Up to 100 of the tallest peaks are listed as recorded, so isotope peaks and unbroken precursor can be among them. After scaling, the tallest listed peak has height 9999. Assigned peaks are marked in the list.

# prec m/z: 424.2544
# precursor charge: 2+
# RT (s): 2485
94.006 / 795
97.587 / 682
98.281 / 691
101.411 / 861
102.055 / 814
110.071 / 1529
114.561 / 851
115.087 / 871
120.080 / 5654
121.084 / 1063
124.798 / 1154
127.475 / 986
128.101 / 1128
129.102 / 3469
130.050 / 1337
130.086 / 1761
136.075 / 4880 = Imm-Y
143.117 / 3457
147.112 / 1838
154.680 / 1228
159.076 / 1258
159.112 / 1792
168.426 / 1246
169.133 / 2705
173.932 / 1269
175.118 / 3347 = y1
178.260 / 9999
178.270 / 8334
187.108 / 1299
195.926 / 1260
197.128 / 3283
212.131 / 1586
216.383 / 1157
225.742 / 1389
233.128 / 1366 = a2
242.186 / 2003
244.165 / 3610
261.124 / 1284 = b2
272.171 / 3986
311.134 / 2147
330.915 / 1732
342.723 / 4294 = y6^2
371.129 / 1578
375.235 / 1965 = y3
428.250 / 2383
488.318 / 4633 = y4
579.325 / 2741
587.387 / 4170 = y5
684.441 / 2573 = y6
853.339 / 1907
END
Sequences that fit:
1. YPVLISR (firm, 98%)
Chemical formula: C40H66N10O10
Mass error: -2.5 ppm
Explained intensity: 24%
Backbone bonds with an ion: 5 of 6
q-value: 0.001
Protein: Rho guanine nucleotide exchange factor 2 (ARHGEF2, A0A2I3MNQ9)
Location: 457-463
Stretches of unproven order: I5-S6

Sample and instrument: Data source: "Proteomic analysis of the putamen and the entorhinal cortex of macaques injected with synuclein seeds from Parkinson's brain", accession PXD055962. Experimental condition: organism: Papio (baboon). Protease: trypsin. Instrument: Orbitrap Fusion Lumos; fragmentation: HCD.